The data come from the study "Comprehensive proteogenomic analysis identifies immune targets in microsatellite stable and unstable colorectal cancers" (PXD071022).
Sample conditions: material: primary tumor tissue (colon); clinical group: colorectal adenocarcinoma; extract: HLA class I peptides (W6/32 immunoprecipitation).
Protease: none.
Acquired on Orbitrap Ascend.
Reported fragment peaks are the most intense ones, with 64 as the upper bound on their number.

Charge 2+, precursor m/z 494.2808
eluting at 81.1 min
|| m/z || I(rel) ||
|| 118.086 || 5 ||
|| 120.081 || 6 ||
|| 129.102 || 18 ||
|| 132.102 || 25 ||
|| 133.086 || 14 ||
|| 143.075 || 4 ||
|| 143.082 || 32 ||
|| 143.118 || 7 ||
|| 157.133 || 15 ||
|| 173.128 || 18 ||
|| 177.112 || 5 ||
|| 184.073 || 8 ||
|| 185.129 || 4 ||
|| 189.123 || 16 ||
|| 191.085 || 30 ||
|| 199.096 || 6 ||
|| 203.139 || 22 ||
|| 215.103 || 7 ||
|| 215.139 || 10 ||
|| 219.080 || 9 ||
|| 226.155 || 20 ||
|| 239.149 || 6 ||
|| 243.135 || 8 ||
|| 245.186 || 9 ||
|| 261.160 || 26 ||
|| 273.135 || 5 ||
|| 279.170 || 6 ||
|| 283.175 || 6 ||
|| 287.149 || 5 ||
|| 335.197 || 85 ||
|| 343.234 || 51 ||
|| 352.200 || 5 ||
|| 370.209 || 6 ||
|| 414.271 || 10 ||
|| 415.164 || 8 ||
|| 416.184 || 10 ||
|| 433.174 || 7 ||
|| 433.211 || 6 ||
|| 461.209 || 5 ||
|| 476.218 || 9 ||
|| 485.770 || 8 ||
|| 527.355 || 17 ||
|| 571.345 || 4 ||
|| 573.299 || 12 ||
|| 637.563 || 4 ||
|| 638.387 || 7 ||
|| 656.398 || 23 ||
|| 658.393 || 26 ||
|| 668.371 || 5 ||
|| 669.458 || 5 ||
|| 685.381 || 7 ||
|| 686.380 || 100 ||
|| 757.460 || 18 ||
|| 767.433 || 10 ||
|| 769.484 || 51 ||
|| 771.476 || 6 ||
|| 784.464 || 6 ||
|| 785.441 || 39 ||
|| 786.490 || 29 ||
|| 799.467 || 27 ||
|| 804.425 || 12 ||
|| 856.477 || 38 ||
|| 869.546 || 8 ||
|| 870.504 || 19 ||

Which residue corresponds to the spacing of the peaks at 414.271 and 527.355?
It works out to 113.084, which fits leucine or isoleucine (L/I) (residue mass 113.084).

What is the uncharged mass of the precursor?
986.547 Da, found by subtracting 1.00728 from the m/z and multiplying the difference by 2.

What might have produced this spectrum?
SMLELAPKV (secure, 99%)

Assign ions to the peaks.
118.086 is y1; 343.234 is y3; 414.271 is y4; 527.355 is y5; 656.398 is y6; 769.484 is y7; 219.080 is b2; 461.209 is b4; 638.387 is y6-H2O; 191.085 is a2; 433.211 is a4; 485.770 is p-NH3²⁺

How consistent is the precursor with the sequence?
That is an error of 0.0 ppm, since the calculated m/z is 494.2808.

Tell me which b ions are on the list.
b2 and b4.